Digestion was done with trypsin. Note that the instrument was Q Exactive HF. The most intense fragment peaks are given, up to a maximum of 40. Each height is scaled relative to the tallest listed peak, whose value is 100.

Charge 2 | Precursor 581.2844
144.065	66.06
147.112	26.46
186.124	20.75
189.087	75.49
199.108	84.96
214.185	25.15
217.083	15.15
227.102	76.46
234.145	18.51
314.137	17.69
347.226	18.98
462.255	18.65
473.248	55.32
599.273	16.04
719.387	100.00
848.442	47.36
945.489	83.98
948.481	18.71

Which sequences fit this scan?
DTPESGIDISK, probability 99%

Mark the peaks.
y1 147.112; y2 234.145; y3 347.226; y4 462.255; y7 719.387; y8 848.442; y9 945.489; y9++ 473.248; b2 217.083; b3 314.137; a2 189.087; internal-TP 199.108; internal-PE 227.102